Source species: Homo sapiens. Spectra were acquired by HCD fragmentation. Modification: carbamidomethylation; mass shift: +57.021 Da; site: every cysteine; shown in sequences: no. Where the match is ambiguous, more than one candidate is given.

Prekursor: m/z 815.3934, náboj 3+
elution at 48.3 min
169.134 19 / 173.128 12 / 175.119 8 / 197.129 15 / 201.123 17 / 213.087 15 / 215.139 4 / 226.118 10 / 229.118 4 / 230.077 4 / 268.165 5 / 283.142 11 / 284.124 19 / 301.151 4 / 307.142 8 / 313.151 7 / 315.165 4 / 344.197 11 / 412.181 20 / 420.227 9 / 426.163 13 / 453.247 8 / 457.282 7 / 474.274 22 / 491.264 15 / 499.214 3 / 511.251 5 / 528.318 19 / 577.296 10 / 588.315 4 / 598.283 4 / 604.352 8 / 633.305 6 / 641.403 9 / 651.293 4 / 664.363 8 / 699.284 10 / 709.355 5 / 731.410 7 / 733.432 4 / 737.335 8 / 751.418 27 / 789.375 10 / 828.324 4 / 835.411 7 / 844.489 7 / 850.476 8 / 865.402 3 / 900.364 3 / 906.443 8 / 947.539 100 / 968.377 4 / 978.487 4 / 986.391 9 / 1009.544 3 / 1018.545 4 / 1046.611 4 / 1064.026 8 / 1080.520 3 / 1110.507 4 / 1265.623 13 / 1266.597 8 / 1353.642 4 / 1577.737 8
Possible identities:
1. FYDMAAEASPDAQVPVFLALCK picked at isotope +1: highly likely, 90%
Calculated mass: 2442.1600 Da; Backbone bonds with an ion: 12 of 21; Protein match: Protein sel-1 homolog 1 (SEL1L, Q9UBV2); Position in protein: 690-711; Observed mass: 2443.158 Da (M+1 peak); Residues whose order the peaks leave open: F1-D3, M4-A6, A8-S9, P10-Q13, C21-K22
Fragment matches:
- 283.14: a2
- 284.12: PDA internal
- 307.14: y2
- 344.20: PVF internal
- 412.18: PDAQ internal
- 420.23: y3
- 426.16: b3
- 457.28: PVFL internal
- 474.27: y8^2
- 491.26: y4
- 511.25: PDAQV internal
- 528.32: PVFLA internal
- 604.35: y5
- 641.40: PVFLAL internal
- 699.28: b6
- 751.42: y6
- 828.32: b7
- 850.48: y7
- 947.54: y8
- 968.38: b9-H2O
- 986.39: b9
- 1046.61: y9